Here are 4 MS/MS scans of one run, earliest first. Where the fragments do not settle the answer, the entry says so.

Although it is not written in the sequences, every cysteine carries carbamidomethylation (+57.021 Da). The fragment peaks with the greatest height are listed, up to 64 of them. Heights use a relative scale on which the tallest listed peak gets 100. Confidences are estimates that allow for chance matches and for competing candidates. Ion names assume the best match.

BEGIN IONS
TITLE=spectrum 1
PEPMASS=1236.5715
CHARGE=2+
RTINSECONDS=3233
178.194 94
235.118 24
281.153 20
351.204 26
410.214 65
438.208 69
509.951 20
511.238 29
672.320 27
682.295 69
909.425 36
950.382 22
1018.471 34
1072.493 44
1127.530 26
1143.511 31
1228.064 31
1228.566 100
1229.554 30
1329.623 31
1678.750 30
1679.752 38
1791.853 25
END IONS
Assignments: no assignments
Peptide matches: no peptide assigned

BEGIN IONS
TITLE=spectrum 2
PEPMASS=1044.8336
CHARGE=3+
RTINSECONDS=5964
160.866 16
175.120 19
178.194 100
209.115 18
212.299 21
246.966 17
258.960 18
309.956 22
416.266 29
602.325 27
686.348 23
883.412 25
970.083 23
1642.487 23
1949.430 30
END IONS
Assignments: no assignments
Peptide matches: no peptide assigned

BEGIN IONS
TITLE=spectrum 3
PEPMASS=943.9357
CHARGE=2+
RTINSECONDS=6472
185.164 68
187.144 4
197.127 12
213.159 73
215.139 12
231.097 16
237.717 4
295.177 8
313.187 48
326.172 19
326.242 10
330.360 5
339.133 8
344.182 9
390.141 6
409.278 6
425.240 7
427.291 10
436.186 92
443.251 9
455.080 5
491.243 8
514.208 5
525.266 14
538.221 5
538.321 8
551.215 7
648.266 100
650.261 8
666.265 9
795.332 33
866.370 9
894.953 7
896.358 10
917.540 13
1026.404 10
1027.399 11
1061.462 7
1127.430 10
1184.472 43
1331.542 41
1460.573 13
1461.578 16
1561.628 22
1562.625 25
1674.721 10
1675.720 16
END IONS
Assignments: no assignments
Peptide matches: none found

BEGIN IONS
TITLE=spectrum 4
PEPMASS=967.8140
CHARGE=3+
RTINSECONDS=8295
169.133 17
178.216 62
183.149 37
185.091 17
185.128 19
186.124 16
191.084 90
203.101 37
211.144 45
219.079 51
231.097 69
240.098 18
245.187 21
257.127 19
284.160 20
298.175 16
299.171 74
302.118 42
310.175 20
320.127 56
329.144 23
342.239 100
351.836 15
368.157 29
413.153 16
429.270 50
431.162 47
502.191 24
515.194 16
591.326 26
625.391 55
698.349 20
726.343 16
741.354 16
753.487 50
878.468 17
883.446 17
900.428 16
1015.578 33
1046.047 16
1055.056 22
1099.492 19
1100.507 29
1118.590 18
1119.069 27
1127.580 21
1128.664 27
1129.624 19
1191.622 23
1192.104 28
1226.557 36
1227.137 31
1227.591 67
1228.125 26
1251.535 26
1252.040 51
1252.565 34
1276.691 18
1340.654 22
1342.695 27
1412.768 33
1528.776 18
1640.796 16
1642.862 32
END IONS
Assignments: no assignments
Peptide matches: unassigned

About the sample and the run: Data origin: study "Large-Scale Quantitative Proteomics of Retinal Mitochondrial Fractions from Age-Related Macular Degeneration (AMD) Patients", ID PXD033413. Material from Homo sapiens was analysed. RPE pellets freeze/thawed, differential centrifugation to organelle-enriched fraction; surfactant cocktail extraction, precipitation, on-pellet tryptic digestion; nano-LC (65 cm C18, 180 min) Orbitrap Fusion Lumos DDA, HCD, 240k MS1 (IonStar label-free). Sample conditions: material: retinal pigment epithelium, organelle-enriched fraction; clinical group: no AMD (Minnesota Grading System stage 1). The proteins were cleaved with trypsin. The instrument used was Orbitrap Fusion Lumos.